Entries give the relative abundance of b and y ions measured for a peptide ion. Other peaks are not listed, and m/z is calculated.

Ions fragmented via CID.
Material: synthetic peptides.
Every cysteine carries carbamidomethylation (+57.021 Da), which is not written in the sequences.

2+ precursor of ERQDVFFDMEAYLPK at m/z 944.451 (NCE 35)
286.151	2	b2+
357.250	6	y3+
414.210	2	b3+
519.238	2	b8++
520.313	3	y4+
529.237	17	b4+
584.758	7	b9++
591.350	9	y5+
628.305	8	b5+
649.280	2	b10++
684.798	13	b11++
720.393	5	y6+
737.850	1	y12++
766.330	6	b12++
775.373	8	b6+
801.879	2	y13++
822.872	5	b13++
851.433	38	y7+
871.398	5	b14++
879.930	52	y14++
922.442	35	b7+
966.460	5	y8+
1037.469	43	b8+
1113.529	5	y9+
1168.509	6	b9+
1260.597	10	y10+
1297.552	16	b10+
1359.665	20	y11+
1368.589	17	b11+
1531.652	29	b12+
1602.751	5	y13+
1644.736	100	b13+
1741.789	2	b14+

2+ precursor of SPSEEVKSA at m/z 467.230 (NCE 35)
177.087	44	y2+
185.092	63	b2+
272.124	9	b3+
305.182	35	y3+
375.187	58	y7++
379.190	7	b7++
401.167	26	b4+
404.250	56	y4+
422.706	21	b8++
423.714	100	y8++
530.209	30	b5+
533.293	72	y5+
629.278	53	b6+
662.336	33	y6+
749.368	89	y7+
757.373	74	b7+
844.405	5	b8+

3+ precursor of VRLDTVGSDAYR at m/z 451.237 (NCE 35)
169.595	2	y2++
175.119	5	y1+
256.177	1	b2+
262.627	2	y4++
293.171	8	b5++
306.143	21	y5++
334.654	94	y6++
338.182	19	y2+
342.706	98	b6++
369.261	2	b3+
371.216	22	b7++
384.188	9	y7++
409.219	24	y3+
414.732	28	b8++
434.712	2	y8++
472.246	21	b9++
484.288	9	b4+
507.764	15	b10++
524.246	36	y4+
548.767	2	y10++
585.336	63	b5+
589.296	7	b11++
611.278	22	y5+
626.818	3	y11++
668.300	100	y6+
684.404	92	b6+
741.425	9	b7+

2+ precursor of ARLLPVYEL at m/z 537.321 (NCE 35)
261.145	4	y2+
407.253	7	b7++
424.208	9	y3+
454.314	21	b4+
471.774	100	b8++
620.329	20	y5+
650.435	16	b6+
813.498	19	b7+
942.541	18	b8+

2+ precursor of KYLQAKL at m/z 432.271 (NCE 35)
132.102	7	y1+
260.197	13	y2+
267.158	5	b4++
292.166	7	b2+
302.676	4	b5++
331.234	13	y3+
366.724	24	b6++
368.224	13	y6++
405.250	22	b3+
459.293	13	y4+
533.308	8	b4+
572.377	43	y5+
604.345	45	b5+
732.440	35	b6+
735.440	100	y6+

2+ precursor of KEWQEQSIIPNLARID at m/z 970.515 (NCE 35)
403.230	2	y3+
444.224	2	b3+
474.267	3	y4+
572.283	2	b4+
587.351	2	y5+
684.878	4	y12++
701.394	5	y6+
798.447	100	y7+
829.384	4	b6+
847.455	12	b14++
903.997	18	b15++
906.468	1	y15++
911.531	27	y8+
916.416	3	b7+
1024.615	8	y9+
1029.500	11	b8+
1111.647	15	y10+
1142.584	41	b9+
1239.706	10	y11+
1353.680	1	b11+
1368.748	9	y12+
1466.764	2	b12+
1496.807	3	y13+
1537.801	2	b13+
1682.886	4	y14+
1811.929	1	y15+

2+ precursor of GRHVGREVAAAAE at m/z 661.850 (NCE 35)
214.130	11	b2+
219.098	9	y2+
290.135	4	y3+
332.194	4	b6++
351.189	4	b3+
361.172	2	y4+
396.715	28	b7++
408.714	1	y8++
432.209	13	y5+
446.249	18	b8++
450.257	8	b4+
481.768	27	b9++
486.759	14	y10++
507.279	4	b5+
517.286	45	b10++
531.277	8	y6+
552.805	83	b11++
555.289	9	y11++
588.323	100	b12++
633.339	4	y12++
792.422	4	b7+
816.421	3	y8+
873.442	15	y9+
891.491	4	b8+
962.528	8	b9+
972.511	24	y10+
1033.565	1	b10+
1109.570	79	y11+

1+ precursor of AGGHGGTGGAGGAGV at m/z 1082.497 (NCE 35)
360.188	3	y5+
431.225	3	y6+
437.189	6	b6+
488.246	3	y7+
538.237	14	b7+
545.268	2	y8+
595.258	7	b8+
646.315	3	y9+
652.280	19	b9+
703.337	10	y10+
723.317	47	b10+
760.358	30	y11+
780.338	29	b11+
837.360	27	b12+
897.417	31	y12+
908.397	100	b13+
954.439	29	y13+
965.418	44	b14+
1011.460	4	y14+

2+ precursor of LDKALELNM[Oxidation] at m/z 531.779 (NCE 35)
166.053	19	y1+
229.118	8	b2+
280.096	58	y2+
357.213	13	b3+
392.234	3	b7++
393.180	76	y3+
417.723	2	y7++
428.250	19	b4+
449.256	6	b8++
475.237	2	y8++
522.223	72	y4+
541.334	100	b5+
635.307	17	y5+
670.377	90	b6+
706.344	21	y6+
783.461	77	b7+
834.439	20	y7+
897.504	37	b8+
949.466	5	y8+

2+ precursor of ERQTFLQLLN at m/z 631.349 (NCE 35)
246.145	9	y2+
286.151	3	b2+
359.229	11	y3+
388.208	2	b6++
414.210	5	b3+
452.238	5	b7++
487.287	24	y4+
508.780	47	b8++
515.257	9	b4+
565.322	100	b9++
566.827	8	y9++
600.372	30	y5+
662.326	20	b5+
747.440	5	y6+
775.410	25	b6+
848.488	2	y7+
903.468	37	b7+
976.546	2	y8+
1016.552	37	b8+
1129.636	19	b9+